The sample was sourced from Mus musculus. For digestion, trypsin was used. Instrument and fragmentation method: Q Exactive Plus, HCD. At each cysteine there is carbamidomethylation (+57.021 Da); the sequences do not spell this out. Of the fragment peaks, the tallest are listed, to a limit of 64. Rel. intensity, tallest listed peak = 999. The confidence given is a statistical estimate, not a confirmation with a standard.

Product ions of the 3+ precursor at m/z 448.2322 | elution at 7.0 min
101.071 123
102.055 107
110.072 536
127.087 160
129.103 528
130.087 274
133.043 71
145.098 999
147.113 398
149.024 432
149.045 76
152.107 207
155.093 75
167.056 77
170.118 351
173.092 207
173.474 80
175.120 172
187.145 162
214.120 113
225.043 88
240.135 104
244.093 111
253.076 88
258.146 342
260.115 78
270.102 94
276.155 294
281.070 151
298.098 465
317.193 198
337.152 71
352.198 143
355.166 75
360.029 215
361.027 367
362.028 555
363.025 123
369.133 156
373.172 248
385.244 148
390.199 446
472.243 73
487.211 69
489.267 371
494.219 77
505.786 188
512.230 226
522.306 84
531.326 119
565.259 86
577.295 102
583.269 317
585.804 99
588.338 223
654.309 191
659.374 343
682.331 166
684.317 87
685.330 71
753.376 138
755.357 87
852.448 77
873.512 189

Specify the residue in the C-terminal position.
K, lysine.

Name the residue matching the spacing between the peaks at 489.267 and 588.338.
The gap equals 99.071 and corresponds to valine (V), which has a residue mass of 99.068.

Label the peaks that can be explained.
147.113 is y1 +K | 276.155 is y2 +E | 390.199 is y3 +N | 489.267 is y4 +V | 588.338 is y5 +V | 659.374 is y6 +A | 873.512 is y7 +K[hydroxyisobutyryl] | 505.786 is y8^2 +H | 585.804 is y9^2 +C | 173.092 is b2 +TA | 684.317 is b5 +CHK[hydroxyisobutyryl] | 755.357 is b6 +A | 129.103 is y1-18 | 130.087 is y1-17 | 258.146 is y2-18 | 373.172 is y3-17 | 472.243 is y4-17 | 577.295 is y9-17^2 | 145.098 is a2 | 214.120 is internal VN | 244.093 is internal NE | 270.102 is internal CH-28 | 298.098 is internal CH | 352.198 is internal HK[hydroxyisobutyryl] | 369.133 is internal ACH | 385.244 is internal K[hydroxyisobutyryl]AV | 512.230 is internal CHK[hydroxyisobutyryl] | 522.306 is internal HK[hydroxyisobutyryl]AV | 583.269 is internal ACHK[hydroxyisobutyryl] | 102.055 is immonium E | 110.072 is immonium H | 133.043 is immonium C(cam)

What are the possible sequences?
TACHK[hydroxyisobutyryl]AVVNEK (90%)

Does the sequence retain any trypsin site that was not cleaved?
None present.